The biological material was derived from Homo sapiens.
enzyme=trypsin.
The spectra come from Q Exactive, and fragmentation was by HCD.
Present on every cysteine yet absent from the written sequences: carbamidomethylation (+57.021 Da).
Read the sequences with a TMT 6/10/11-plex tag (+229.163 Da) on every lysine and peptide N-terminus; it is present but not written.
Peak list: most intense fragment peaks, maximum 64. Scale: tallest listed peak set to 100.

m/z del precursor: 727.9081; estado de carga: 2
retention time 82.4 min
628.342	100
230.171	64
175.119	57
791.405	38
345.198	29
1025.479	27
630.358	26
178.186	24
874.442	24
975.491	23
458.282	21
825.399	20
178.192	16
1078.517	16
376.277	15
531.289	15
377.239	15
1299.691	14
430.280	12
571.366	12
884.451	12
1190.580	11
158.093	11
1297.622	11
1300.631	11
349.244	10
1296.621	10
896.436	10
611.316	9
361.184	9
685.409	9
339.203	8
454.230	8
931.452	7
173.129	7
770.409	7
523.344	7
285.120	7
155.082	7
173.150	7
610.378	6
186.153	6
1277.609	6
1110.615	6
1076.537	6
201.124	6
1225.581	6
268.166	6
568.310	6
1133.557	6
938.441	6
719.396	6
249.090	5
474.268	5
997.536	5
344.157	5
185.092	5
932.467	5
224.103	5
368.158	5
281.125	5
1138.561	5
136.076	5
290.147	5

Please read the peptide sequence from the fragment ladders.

A precursor at m/z 727.9081 with charge 2+ means a neutral mass of 1453.802 Da.

The y series goes from the C-terminus, and its starting value is water plus a proton (19.018):
y1 376.277: +357.259 = K(+229.16)
y2 523.344: +147.067 = F
y3 610.378: +87.034 = S
y4 770.409: +160.031 = C(+57.02)
y5 884.451: +114.042 = N
y6 997.536: +113.085 = L/I
y7 1110.615: +113.079 = L/I
From the final y ion to the full peptide (MH+): 344.19 = D with the terminal +229.16

b ions read from the N-terminal end; the starting point is a proton (1.007):
b1 345.198: +344.191 = D with the terminal +229.16
b2 458.282: +113.084 = L/I
b3 571.366: +113.084 = L/I
b4 685.409: +114.043 = N
b6 932.467: +247.058 = a gap that may be C(+57.02) + S (this step gives no order)
The whole peptide (MH+ - H2O) lies 504.33 above the last b ion, matching a gap that may be F + K(+229.16) (this step gives no order)

We match the spectrum to DLLNCSFK, calculated mass 1453.800 Da. These steps cannot tell L from I.

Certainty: near certain, 99%
Identified fragments:
230.171 cleaved tag
345.198 b1+
376.277 y1+
458.282 b2+
523.344 y2+
571.366 b3+
610.378 y3+
685.409 b4+
719.396 parent-NH3++
770.409 y4+
884.451 y5+
932.467 b6+
997.536 y6+
1110.615 y7+